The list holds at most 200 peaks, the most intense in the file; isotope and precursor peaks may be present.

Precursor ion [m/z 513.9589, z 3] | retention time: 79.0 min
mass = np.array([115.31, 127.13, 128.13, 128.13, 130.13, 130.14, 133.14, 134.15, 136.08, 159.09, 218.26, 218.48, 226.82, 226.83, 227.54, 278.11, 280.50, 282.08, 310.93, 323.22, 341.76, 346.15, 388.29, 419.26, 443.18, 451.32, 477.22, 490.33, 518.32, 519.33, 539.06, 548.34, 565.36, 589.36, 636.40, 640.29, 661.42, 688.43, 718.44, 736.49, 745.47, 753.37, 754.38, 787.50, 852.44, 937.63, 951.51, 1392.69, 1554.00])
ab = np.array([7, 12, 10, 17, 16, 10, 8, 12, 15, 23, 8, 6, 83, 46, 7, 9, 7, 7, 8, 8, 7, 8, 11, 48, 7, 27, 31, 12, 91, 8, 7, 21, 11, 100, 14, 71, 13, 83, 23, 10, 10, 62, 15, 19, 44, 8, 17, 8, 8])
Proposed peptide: [TMTpro]-NVAVVLYNMGR
P(correct): 0.99
PTMs: a TMTpro tag on the N-terminus
Monoisotopic mass: 1538.8564 Da
Precursor error: -1.0 ppm
Share of listed intensity explained: 64%
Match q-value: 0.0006
From protein: diguanylate cyclase (Bd3766, Q6MGZ9)
Location: 225-235
Protein's organism: Bdellovibrio bacteriovorus
Order not shown by the fragments: N8-R11
Assignments:
477.22  y4
640.29  y5
753.37  y6
852.44  y7
951.51  y8
419.26  b1
518.32  b2
589.36  b3
688.43  b4
787.50  b5
346.15  y3-NH3
490.33  a2
278.11  int YN
136.08  immonium Y
127.13  tag reporter
128.13  tag reporter
128.13  tag reporter
130.13  tag reporter
130.14  tag reporter
133.14  tag reporter
134.15  tag reporter
519.33  b2 iso1
754.38  y6 iso1

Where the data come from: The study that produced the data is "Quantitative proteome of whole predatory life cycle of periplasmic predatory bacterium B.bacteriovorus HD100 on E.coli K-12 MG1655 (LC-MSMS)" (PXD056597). Organism(s): Bdellovibrio bacteriovorus HD100. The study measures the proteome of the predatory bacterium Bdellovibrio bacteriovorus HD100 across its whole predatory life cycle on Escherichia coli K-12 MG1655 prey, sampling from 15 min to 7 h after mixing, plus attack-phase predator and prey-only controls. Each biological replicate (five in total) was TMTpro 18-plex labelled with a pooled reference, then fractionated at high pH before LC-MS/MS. Experimental condition: strain: HD100 and K-12 MG1655; material: cell pellet; genotype: wild type; medium: Ca/HEPES buffer. Proteins were cut into peptides with trypsin. Measurements were performed with Orbitrap Fusion Lumos as the instrument.